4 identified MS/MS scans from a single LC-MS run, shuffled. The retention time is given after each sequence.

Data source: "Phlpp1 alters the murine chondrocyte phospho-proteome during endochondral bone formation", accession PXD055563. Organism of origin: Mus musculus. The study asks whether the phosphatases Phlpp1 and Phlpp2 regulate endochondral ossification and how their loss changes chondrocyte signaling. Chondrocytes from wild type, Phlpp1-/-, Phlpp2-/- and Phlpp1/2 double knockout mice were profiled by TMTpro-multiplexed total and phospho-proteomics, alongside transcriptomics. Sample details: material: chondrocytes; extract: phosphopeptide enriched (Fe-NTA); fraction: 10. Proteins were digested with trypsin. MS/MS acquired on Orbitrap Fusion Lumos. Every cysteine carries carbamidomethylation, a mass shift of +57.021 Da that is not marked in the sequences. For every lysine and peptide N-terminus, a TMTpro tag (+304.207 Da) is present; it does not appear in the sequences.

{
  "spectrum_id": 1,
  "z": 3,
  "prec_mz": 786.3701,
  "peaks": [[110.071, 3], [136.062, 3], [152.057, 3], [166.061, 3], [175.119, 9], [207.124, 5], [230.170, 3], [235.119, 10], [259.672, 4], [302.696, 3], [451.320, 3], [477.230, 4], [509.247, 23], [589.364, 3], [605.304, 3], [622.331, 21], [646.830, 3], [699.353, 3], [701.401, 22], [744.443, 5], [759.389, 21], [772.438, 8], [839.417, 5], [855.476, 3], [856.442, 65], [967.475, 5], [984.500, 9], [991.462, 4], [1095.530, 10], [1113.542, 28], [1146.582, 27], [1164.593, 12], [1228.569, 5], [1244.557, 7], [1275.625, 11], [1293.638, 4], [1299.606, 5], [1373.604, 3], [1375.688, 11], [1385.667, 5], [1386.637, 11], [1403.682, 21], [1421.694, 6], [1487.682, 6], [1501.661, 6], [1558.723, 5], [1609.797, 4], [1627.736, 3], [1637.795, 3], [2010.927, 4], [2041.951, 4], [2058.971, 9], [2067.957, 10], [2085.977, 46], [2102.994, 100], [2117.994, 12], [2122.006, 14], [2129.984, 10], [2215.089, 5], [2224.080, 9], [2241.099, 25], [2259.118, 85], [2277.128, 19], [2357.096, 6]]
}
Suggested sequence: GRNS[Phospho]ATSADEQPHIGNYR
ID confidence: secure
Labelled peaks: 175.119 = y1; 509.247 = y4; 622.331 = y5; 759.389 = y6; 856.442 = y7; 984.500 = y8; 1113.542 = y9; 1228.569 = y10; 1299.606 = y11; 1386.637 = y12; 1487.682 = y13; 1558.723 = y14; 259.672 = b2++; 1244.557 = b9; 1373.604 = b10; 1501.661 = b11; 605.304 = y5-NH3; 839.417 = y7-NH3; 967.475 = y8-NH3; 1095.530 = y9-H2O; 1627.736 = y15-H3PO4; 701.401 = b4-H3PO4; 772.438 = b5-H3PO4; 477.230 = b6-H2O++; 1146.582 = b9-H3PO4; 1275.625 = b10-H3PO4; 1403.682 = b11-H3PO4; 1637.795 = b13-H3PO4; 2357.096 = p; 207.124 = internal-PH-CO; 235.119 = internal-PH; 110.071 = imm H
Eluted at 42.4 min

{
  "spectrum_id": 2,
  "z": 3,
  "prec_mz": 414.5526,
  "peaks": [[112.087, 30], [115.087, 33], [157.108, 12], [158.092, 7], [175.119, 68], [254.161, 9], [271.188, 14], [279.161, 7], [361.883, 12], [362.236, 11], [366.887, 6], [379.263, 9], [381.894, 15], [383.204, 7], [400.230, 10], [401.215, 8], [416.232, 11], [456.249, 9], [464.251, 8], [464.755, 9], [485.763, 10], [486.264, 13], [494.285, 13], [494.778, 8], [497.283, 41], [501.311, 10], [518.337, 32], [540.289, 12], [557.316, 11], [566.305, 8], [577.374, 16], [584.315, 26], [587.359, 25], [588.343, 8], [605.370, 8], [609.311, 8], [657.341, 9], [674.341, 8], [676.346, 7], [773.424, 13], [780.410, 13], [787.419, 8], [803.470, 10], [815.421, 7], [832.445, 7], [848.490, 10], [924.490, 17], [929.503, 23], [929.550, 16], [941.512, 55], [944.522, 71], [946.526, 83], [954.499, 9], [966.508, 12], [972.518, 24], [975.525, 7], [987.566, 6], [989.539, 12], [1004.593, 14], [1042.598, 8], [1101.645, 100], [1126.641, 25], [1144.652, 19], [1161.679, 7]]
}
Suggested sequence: GRS[Phospho]PERR
ID confidence: secure
Labelled peaks: 175.119 = y1; 557.316 = y4; 279.161 = y4++; 362.236 = b1; 518.337 = b2; 157.108 = y1-H2O; 158.092 = y1-NH3; 540.289 = y4-NH3; 501.311 = b2-NH3; 587.359 = b3-H3PO4; 657.341 = a3; 381.894 = p-H3PO4+++; 112.087 = imm R-NH3
Eluted at 10.6 min

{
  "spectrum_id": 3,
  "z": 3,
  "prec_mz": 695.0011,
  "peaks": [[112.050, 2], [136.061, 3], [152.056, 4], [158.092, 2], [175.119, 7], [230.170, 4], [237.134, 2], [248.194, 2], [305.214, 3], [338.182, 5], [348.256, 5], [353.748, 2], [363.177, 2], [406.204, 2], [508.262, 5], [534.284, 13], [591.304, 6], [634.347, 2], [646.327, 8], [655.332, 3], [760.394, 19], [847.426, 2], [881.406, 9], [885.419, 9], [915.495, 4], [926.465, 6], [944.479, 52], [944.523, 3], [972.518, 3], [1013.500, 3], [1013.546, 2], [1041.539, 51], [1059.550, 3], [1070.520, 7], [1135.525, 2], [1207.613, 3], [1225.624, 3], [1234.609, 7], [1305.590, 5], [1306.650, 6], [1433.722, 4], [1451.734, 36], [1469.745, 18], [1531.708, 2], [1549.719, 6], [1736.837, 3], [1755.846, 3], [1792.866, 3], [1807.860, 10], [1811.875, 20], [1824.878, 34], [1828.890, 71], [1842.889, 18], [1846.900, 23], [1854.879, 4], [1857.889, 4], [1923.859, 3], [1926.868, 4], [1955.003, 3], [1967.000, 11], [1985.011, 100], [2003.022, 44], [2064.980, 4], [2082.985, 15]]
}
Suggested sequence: GGDGAPRGS[Phospho]PSPASVSSGR
ID confidence: secure
Labelled peaks: 175.119 = y1; 406.204 = y4; 760.394 = y8; 847.426 = y9; 944.479 = y10; 1549.719 = y16; 534.284 = b3; 591.304 = b4; 915.495 = b7; 972.518 = b8; 158.092 = y1-NH3; 926.465 = y10-H2O; 1013.500 = y11-H3PO4; 1070.520 = y12-H3PO4; 1451.734 = y16-H3PO4; 1531.708 = y16-H2O; 1041.539 = b9-H3PO4; 1225.624 = b11-H3PO4; 1305.590 = b11-H2O; 944.523 = a8; 2082.985 = p; 305.214 = intact tag
Eluted at 36.0 min

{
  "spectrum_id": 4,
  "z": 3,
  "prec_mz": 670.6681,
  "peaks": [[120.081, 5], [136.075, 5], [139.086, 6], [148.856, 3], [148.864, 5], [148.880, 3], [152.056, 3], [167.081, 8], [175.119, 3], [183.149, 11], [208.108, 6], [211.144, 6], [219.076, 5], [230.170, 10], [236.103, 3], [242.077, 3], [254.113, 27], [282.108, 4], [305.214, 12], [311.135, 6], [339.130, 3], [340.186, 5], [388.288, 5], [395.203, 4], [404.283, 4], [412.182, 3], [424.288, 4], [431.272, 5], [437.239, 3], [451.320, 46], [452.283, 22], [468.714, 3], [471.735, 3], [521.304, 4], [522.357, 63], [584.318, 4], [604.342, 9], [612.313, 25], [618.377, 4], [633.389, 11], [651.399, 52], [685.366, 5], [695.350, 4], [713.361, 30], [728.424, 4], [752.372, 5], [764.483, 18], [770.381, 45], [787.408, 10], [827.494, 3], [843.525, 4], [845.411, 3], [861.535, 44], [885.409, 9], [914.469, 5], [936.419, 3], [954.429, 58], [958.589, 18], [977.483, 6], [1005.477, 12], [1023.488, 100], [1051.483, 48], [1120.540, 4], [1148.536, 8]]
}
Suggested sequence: FCTGDS[Phospho]PPLEAK
ID confidence: secure
Labelled peaks: 451.320 = y1; 522.357 = y2; 651.399 = y3; 764.483 = y4; 861.535 = y5; 431.272 = y5++; 958.589 = y6; 452.283 = b1; 612.313 = b2; 713.361 = b3; 770.381 = b4; 885.409 = b5; 633.389 = y3-H2O; 843.525 = y5-H2O; 695.350 = b3-H2O; 752.372 = b4-H2O; 954.429 = b6-H3PO4; 1051.483 = b7-H3PO4; 1148.536 = b8-H3PO4; 424.288 = a1; 584.318 = a2; 685.366 = a3; 183.149 = internal-PL-CO; 211.144 = internal-PL; 340.186 = internal-PLE; 437.239 = internal-PPLE; 120.081 = imm F; 305.214 = intact tag
Eluted at 83.4 min